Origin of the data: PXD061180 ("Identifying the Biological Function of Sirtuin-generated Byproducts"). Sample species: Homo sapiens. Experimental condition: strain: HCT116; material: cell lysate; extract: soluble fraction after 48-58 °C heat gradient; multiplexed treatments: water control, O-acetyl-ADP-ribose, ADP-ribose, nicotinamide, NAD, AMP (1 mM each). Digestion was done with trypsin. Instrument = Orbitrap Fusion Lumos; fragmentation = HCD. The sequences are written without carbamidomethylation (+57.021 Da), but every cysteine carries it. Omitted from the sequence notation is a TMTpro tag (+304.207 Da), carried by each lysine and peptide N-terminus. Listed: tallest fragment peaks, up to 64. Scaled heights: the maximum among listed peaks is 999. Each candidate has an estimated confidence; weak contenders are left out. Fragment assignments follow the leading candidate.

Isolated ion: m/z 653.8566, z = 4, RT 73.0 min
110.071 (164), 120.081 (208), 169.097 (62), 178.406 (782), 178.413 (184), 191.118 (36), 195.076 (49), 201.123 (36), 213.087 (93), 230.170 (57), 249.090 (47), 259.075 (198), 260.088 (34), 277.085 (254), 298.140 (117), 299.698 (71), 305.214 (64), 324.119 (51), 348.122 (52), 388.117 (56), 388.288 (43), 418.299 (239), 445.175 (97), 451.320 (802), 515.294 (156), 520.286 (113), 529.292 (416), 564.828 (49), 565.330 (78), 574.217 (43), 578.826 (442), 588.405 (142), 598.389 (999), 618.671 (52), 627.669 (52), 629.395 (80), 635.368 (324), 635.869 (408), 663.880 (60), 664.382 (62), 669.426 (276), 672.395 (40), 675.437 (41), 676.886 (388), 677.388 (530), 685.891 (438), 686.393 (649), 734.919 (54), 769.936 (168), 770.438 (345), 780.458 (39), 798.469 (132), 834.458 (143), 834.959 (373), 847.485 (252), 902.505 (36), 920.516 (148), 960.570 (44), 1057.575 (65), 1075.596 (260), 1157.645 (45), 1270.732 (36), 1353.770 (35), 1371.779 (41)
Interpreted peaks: 451.320 (y1 +K), 598.389 (y2 +F), 299.698 (y2^2+), 669.426 (y3 +A), 798.469 (y4 +E), 418.299 (b1 +L), 629.395 (b3 +PN), 920.516 (b6 +FGS), 1057.575 (b7 +H), 529.292 (b7^2+), 578.826 (b8^2+ +V), 635.368 (b9^2+ +L), 685.891 (b10^2+ +T), 769.936 (b12^2+ +PA), 834.458 (b13^2+ +E), 780.458 (y4-H2O), 902.505 (b6-H2O), 520.286 (b7-H2O^2+), 676.886 (b10-H2O^2+), 169.097 (internal-PA), 249.090 (internal-EM(ox)-CO), 259.075 (internal-EM(ox)-H2O), 277.085 (internal-EM(ox)), 298.140 (internal-PAE), 348.122 (internal-AEM(ox)), 445.175 (internal-PAEM(ox)), 574.217 (internal-PAEM(ox)E), 110.071 (immonium H), 120.081 (immonium F), 305.214 (tag ion), 635.869 (b9^2+ iso1), 677.388 (b10-H2O^2+ iso1), 686.393 (b10^2+ iso1)
Proposed sequence: LPNFGSHVLTPAEM(ox)EAFK, probability 99%
Modifications: oxidation on M14
Molecular formula: C107[13C]14H188N24[15N]4O33S
Calculated monoisotopic mass: 2611.3965 Da
Intensity explained: 69%
From protein: GTPase-activating protein and VPS9 domain-containing protein 1 (GAPVD1, Q14C86)
Neutral mass: 2611.397 Da
Order taken from the database: P2-N3, F4-S6, P11-A12